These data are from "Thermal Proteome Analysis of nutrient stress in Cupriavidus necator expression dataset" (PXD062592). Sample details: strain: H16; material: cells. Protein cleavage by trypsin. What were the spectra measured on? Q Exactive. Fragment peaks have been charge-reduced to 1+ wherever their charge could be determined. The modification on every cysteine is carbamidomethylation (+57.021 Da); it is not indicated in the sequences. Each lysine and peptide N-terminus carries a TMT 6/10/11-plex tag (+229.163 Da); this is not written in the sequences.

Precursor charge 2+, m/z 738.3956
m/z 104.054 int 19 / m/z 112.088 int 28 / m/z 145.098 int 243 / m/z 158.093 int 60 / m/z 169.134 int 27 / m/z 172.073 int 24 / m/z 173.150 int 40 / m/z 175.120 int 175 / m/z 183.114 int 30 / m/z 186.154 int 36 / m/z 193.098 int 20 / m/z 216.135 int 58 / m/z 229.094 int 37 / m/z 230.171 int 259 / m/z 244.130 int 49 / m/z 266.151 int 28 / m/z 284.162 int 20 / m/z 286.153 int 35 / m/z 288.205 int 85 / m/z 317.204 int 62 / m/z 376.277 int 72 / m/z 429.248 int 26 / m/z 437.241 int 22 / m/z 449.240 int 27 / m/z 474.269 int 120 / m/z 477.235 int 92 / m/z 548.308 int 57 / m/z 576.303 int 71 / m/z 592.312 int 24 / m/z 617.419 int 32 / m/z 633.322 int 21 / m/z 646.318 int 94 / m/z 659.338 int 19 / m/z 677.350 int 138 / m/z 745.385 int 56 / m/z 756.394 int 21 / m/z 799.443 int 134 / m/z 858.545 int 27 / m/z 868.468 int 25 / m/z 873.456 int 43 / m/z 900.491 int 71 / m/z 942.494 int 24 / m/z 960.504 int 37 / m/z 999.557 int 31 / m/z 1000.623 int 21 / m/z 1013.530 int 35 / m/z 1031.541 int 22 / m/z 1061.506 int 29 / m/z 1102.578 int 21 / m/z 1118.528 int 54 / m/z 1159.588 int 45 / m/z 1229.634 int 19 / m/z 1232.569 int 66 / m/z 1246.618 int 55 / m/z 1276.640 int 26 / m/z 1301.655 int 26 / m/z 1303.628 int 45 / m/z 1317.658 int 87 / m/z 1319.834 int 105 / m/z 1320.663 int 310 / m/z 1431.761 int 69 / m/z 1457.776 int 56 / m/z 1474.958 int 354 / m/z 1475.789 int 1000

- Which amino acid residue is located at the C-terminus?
  Arginine, symbol R.

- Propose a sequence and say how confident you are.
  - SCVTPVSAAAGAR - very high

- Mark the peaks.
  175.120 (y1), 799.443 (y9), 900.491 (y10), 999.557 (y11), 1159.588 (y12), 317.204 (b1), 477.235 (b2), 576.303 (b3), 677.350 (b4), 960.504 (b7), 1031.541 (b8), 1102.578 (b9), 158.093 (y1-NH3), 286.153 (y3-NH3), 659.338 (b4-H2O), 756.394 (b5-H2O), 942.494 (b7-H2O), 1013.530 (b8-H2O), 449.240 (a2), 548.308 (a3), 1475.789 (prec), 266.151 (internal-PVS-H2O), 284.162 (internal-PVS), 112.088 (R-NH3 immonium), 230.171 (tag ion)

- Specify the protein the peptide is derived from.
  (2Fe-2S)-binding protein (coxS2, Q0KDS3), residues 59 to 71.